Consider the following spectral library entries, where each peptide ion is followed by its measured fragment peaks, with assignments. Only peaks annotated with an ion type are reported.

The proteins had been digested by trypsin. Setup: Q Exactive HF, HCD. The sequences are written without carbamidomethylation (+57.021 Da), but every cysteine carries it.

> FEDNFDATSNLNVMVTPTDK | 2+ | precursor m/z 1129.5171
120.081|30.8 imm(F),129.102|3.5 y(1)-H2O+,147.112|4.7 y(1)+
202.081|2.6 int(SN),230.076|10.8 int(DN),234.123|4.4 int(NF-CO)
249.122|14.3 a(2)+,262.118|4.5 int(NF),262.139|11.7 y(2)+
277.117|20.3 b(2)+,314.133|7.6 int(PTD),341.108|5.3 int(EDN-H2O)
345.175|2.6 y(3)-H2O+,359.116|4.1 int(EDN),363.186|10.7 y(3)+
377.143|8.7 int(DNF),392.143|11.5 b(3)+,415.180|5.8 int(TPTD)
442.228|15.7 y(4)-H2O+,460.238|100.0 y(4)+,478.191|5.7 a(4)+
488.177|4.1 b(4)-H2O+,489.158|6.0 b(4)-NH3+,492.171|6.1 int(DNFD)
506.186|12.7 b(4)+,543.275|10.0 y(5)-H2O+,561.286|78.2 y(5)+
625.260|7.2 a(5)+,636.226|3.5 b(5)-NH3+,653.253|12.3 b(5)+
660.354|17.2 y(6)+,751.253|5.9 b(6)-NH3+,768.280|4.4 b(6)+
791.394|33.9 y(7)+,822.293|4.0 b(7)-NH3+,890.462|10.6 y(8)+
923.339|3.2 b(8)-NH3+,1004.504|18.8 y(9)+,1117.588|11.1 y(10)+
1231.631|10.9 y(11)+,1254.520|3.9 b(11)+,1318.663|21.7 y(12)+
1419.711|16.7 y(13)+,1490.746|11.0 y(14)+,1605.772|10.9 y(15)+
Confidence in the match: very high

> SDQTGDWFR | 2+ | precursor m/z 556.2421
101.071|24.5 imm(Q),120.081|34.0 imm(F),159.092|39.1 imm(W)
175.072|23.1 a(2)+,175.119|56.2 y(1)+,203.066|46.0 b(2)+
322.187|28.9 y(2)+,446.209|24.6 y(7)-H2O++,446.711|25.5 y(7)-H2O++ isotope
508.266|56.2 y(3)+,680.313|100.0 y(5)+,781.361|88.1 y(6)+
892.395|27.1 y(7)-NH3+,909.422|26.5 y(7)+
Confidence in the match: very high

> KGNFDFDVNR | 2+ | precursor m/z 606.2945
120.081|19.4 imm(F),158.092|9.5 y(1)-NH3+,175.119|50.3 y(1)+
186.123|8.4 b(2)+,272.135|15.1 y(2)-NH3+,283.140|25.2 b(3)-NH3+
289.161|16.1 y(2)+,388.229|68.8 y(3)+,447.232|10.4 b(4)+
503.253|10.8 y(4)+,562.262|9.9 b(5)+,597.778|29.1 p-NH3++
650.324|79.2 y(5)+,765.352|52.2 y(6)+,807.337|9.6 b(7)-NH3+
824.356|17.7 b(7)+,912.424|40.4 y(7)+,1009.427|13.2 y(8)-NH3+
1026.462|25.9 y(8)+,1066.458|13.0 y(9)-NH3+,1083.486|100.0 y(9)+
Confidence in the match: very high